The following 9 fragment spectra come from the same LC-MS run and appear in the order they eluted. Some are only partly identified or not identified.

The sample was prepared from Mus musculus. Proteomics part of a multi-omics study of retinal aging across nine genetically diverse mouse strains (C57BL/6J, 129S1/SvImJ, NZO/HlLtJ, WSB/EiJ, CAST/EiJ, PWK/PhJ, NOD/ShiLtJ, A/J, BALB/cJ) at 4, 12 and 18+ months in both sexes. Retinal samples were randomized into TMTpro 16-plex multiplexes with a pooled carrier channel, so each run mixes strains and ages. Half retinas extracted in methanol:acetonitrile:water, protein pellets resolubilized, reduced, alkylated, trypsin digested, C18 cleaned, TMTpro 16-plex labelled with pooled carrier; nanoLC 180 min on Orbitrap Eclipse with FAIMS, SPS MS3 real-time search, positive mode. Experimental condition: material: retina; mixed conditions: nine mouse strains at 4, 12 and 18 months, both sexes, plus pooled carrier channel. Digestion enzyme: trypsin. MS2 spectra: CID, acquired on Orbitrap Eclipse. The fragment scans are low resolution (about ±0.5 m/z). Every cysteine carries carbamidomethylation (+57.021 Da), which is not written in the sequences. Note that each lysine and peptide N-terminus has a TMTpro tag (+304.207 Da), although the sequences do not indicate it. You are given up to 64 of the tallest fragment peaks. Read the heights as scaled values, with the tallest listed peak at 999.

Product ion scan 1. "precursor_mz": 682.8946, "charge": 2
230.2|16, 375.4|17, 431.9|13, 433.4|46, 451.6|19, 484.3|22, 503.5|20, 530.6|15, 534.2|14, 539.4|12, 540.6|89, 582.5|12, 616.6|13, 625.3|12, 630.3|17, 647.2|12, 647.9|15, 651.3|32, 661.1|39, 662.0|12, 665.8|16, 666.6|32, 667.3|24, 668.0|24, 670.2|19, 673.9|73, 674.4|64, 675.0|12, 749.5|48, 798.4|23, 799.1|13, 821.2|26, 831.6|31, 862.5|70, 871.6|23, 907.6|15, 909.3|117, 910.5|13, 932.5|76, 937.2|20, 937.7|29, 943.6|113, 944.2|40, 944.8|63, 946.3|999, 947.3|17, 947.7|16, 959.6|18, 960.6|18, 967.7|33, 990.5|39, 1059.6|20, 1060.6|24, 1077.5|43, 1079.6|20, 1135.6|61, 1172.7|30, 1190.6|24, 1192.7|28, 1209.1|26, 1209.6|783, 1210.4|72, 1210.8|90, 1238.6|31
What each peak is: 831.6 [y7], 932.5 [y8], 433.4 [b1], 749.5 [b4], 862.5 [b5], 990.5 [b6], 1077.5 [b7], 1190.6 [b8], 1059.6 [b7-H2O], 1060.6 [b7-NH3], 1172.7 [b8-H2O], 673.9 [p-H2O²⁺]
Best match: QTSQIQSIR - 90%
Calculated mass: 1363.7744 Da | Error: +0.2 ppm | Share of listed intensity explained: 14% | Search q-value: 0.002

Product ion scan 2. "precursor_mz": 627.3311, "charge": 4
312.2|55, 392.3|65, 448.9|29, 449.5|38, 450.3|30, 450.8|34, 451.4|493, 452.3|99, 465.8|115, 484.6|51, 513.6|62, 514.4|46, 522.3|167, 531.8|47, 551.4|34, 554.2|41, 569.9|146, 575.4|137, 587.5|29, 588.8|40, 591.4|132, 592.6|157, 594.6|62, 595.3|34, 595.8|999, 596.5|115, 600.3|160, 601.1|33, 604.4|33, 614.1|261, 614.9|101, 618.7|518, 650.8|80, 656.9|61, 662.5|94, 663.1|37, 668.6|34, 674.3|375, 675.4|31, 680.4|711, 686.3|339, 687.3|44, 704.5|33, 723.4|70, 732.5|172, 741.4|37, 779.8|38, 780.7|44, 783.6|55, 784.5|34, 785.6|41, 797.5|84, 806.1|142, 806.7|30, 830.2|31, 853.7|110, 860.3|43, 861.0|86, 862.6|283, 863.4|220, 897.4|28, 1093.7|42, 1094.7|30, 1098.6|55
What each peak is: 451.4 [y1], 522.3 [y2], 783.6 [y4], 595.8 [y7²⁺], 465.8 [b7²⁺], 551.4 [b9²⁺], 806.1 [b13²⁺], 862.6 [b14²⁺], 600.3 [b4-H2O], 853.7 [b14-H2O²⁺], 452.3 [y1 13C], 784.5 [y4 13C]
Best match: ANAGPNTNGSQFFICTAK - 90%
Calculated mass: 2505.2931 Da | Error: +0.9 ppm | Share of listed intensity explained: 34% | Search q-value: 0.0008 | Protein's organism: Mus musculus

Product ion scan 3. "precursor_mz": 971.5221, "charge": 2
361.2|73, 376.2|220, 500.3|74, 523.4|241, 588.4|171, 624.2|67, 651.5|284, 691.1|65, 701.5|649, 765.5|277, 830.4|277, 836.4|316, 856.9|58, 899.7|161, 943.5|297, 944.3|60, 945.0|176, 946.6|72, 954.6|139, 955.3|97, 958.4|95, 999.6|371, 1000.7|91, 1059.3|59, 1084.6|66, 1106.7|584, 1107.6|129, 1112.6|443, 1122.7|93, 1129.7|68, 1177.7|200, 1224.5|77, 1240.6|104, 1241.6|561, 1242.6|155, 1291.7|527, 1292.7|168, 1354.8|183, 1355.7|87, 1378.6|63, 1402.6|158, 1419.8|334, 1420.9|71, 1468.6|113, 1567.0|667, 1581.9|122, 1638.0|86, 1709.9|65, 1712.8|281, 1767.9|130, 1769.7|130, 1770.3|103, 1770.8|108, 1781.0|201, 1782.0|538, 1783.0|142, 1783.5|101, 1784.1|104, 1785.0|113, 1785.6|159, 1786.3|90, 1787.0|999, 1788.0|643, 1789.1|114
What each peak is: 361.2 [y3], 588.4 [y6], 701.5 [y7], 830.4 [y8], 943.5 [y9], 1106.7 [y10], 1177.7 [y11], 1291.7 [y12], 1419.8 [y13], 1567.0 [y14], 376.2 [b1], 523.4 [b2], 651.5 [b3], 765.5 [b4], 836.4 [b5], 999.6 [b6], 1112.6 [b7], 1241.6 [b8], 1354.8 [b9], 1468.6 [b11], 1581.9 [b12], 1767.9 [b14], 1224.5 [b8-NH3], 1084.6 [a7], 944.3 [y9 13C], 1000.7 [b6 13C], 1107.6 [y10 13C], 1242.6 [b8 13C], 1292.7 [y12 13C], 1355.7 [b9 13C], 1420.9 [y13 13C]
Best match: AFQNAYLELGGLGER - 99%
Calculated mass: 1941.0281 Da | Error: +0.8 ppm | Share of listed intensity explained: 59% | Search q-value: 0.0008

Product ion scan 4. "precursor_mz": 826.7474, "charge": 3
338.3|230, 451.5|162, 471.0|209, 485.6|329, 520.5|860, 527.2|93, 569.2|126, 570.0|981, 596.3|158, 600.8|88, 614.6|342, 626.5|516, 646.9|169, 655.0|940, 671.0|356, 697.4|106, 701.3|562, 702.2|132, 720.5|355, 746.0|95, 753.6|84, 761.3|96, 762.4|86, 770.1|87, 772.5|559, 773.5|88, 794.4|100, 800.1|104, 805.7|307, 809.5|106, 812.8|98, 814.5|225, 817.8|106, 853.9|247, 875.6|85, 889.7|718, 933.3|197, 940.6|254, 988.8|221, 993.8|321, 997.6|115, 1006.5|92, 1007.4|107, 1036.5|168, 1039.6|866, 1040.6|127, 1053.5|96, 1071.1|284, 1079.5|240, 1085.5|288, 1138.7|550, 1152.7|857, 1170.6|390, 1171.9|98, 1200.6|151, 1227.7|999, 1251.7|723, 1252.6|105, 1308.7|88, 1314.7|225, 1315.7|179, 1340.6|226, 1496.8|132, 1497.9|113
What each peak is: 338.3 [y2], 485.6 [y3], 701.3 [y5], 772.5 [y6], 1170.6 [y10], 1227.7 [y11], 1340.6 [y12], 671.0 [y12²⁺], 770.1 [y14²⁺], 697.4 [b4], 940.6 [b6], 471.0 [b6²⁺], 1138.7 [b8], 1251.7 [b9], 1308.7 [b10], 655.0 [b10²⁺], 853.9 [b14²⁺], 889.7 [b15²⁺], 997.6 [b17²⁺], 1071.1 [b18²⁺], 1152.7 [b19²⁺], 794.4 [b5-H2O], 988.8 [b17-H2O²⁺], 520.5 [y9²⁺ or b7²⁺], 596.3 [b3 or y4-H2O], 614.6 [y11²⁺ or y4], 720.5 [y13²⁺ or b11²⁺], 933.3 [b16²⁺ or y17-H2O²⁺], 1039.6 [y9 or b7], 702.2 [y5 13C], 773.5 [y6 13C], 1252.6 [b9 13C]
Best match: AGYTDQVVIGMD[Dehydrated]VAASEFYR - 70%; another sequence or form - 30%

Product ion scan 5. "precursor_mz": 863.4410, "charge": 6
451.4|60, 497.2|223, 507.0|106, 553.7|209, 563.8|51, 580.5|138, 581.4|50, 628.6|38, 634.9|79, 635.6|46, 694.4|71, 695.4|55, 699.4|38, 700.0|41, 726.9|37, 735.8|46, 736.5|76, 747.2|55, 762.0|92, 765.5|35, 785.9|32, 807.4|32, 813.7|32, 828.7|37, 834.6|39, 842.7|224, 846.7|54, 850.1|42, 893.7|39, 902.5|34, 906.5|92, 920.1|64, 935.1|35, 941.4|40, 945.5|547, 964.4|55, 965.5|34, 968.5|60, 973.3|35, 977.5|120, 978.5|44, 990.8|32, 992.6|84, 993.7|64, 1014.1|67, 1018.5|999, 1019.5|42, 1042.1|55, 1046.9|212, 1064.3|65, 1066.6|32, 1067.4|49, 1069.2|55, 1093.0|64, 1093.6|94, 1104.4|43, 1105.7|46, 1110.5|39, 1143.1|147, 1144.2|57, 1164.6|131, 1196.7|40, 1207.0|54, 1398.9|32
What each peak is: 451.4 [y1], 580.5 [y2], 507.0 [y3²⁺], 1143.1 [y14²⁺], 694.4 [b3], 807.4 [b4], 992.6 [b6], 497.2 [b6²⁺], 1105.7 [b7], 993.7 [b6 13C]
Best match: FEIINAIYEPTEEECEWKPDEEDEVSEELKEK via the M+2 peak - 75%; FEIIN[Deamidated]AIYEPTEEECEWKPDEEDEVSEELKEK via the M+1 peak - 25%
The extra dalton could be deamidation or an isotope peak.
Protein's organism: Mus musculus

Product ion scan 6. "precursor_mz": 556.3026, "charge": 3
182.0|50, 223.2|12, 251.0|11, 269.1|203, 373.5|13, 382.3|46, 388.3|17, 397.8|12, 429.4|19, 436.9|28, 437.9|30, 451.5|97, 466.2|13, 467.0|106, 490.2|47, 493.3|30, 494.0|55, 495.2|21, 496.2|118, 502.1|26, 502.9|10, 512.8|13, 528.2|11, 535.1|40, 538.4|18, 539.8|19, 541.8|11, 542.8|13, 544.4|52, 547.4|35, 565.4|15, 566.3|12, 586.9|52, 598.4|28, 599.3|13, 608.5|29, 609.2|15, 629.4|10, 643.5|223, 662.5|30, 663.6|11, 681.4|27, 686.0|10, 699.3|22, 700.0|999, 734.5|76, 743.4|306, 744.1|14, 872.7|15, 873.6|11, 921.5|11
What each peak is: 182.0 [y1], 269.1 [y2], 382.3 [y3], 681.4 [y5], 436.9 [b5²⁺], 494.0 [b6²⁺], 586.9 [b7²⁺], 643.5 [b8²⁺], 700.0 [b9²⁺], 743.4 [b10²⁺], 734.5 [b10-H2O²⁺]
Best match: HFPSVNWLISY - 99%
Calculated mass: 1665.8840 Da | Error: +1.2 ppm | Share of listed intensity explained: 66% | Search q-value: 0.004 | Protein's organism: Mus musculus

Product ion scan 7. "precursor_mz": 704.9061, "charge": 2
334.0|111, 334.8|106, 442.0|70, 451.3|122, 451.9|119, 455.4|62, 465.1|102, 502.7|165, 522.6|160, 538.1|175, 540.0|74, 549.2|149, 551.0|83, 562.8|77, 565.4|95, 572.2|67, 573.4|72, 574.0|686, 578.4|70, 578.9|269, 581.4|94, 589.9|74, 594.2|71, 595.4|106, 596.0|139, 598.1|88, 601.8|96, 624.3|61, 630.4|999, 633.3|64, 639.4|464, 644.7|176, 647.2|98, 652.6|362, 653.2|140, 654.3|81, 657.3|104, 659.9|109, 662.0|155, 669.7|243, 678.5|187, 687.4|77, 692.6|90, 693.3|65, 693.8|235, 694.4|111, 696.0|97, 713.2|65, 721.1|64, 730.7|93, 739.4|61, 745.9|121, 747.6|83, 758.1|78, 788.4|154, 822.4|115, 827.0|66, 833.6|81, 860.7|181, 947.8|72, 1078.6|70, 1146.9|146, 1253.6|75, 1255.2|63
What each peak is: 334.0 [y3], 549.2 [y6], 747.6 [b4], 696.0 [p-H2O²⁺]
Best match: LESIISGAALM - 80%; another sequence or form - 20%

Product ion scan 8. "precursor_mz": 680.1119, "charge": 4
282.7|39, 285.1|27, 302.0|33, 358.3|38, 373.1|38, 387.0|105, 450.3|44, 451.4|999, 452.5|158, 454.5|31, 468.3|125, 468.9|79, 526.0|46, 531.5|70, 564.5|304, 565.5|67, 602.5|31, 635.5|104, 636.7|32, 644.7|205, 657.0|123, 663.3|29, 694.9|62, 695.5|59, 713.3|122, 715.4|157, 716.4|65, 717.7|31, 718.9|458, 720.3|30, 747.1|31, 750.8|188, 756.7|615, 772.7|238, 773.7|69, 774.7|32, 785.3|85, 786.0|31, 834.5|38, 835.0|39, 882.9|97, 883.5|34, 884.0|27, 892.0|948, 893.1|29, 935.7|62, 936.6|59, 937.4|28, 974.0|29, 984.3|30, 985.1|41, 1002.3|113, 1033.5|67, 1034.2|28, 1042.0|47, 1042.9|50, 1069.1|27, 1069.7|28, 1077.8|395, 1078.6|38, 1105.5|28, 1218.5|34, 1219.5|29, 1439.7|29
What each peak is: 451.4 [y1], 564.5 [y2], 635.5 [y3], 786.0 [y10²⁺], 834.5 [y11²⁺], 892.0 [y12²⁺], 1002.3 [y14²⁺], 531.5 [b2], 644.7 [b3], 715.4 [b4], 772.7 [b5], 387.0 [b5²⁺], 935.7 [b6], 785.3 [b11²⁺], 1042.0 [b15²⁺], 1077.8 [b16²⁺], 452.5 [y1 13C], 565.5 [y2 13C], 636.7 [y3 13C], 716.4 [b4 13C], 773.7 [b5 13C]
Best match: LLLAGYDD[Dehydrated]FNCNVWDALK - 70%; LLLAGYD[Dehydrated]DFNCNVWDALK - 10%; another sequence or form - 20%
Same sequence; the site is what is uncertain.

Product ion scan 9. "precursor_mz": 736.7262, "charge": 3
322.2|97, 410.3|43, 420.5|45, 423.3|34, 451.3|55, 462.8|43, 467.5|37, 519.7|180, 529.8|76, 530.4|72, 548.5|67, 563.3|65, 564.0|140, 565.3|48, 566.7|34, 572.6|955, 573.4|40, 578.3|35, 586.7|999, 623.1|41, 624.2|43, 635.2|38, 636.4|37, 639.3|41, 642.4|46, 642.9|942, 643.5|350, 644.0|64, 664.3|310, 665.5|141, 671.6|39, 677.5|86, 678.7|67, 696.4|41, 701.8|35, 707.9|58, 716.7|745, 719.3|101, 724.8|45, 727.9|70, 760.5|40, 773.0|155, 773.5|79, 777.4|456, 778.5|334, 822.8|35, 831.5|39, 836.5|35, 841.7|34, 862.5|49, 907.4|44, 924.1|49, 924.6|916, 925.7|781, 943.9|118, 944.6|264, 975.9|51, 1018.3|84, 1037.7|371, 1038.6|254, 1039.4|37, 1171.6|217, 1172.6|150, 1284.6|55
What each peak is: 322.2 [y2], 664.3 [y5], 777.4 [y6], 924.6 [y7], 462.8 [y7²⁺], 1037.7 [y8], 519.7 [y8²⁺], 677.5 [b3], 862.5 [b5], 1171.6 [b8], 586.7 [b8²⁺], 1284.6 [b9], 642.9 [b9²⁺], 716.7 [b10²⁺], 773.0 [b11²⁺], 943.9 [b14²⁺], 665.5 [y5 13C], 1038.6 [y8 13C], 1172.6 [b8 13C]
Best match: DQEGQD[Dehydrated]VLLFIDNIFR - 85%; another sequence or form - 15%
Calculated mass: 2207.1547 Da | Error: +0.9 ppm | Share of listed intensity explained: 57% | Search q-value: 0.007 | Protein's organism: Mus musculus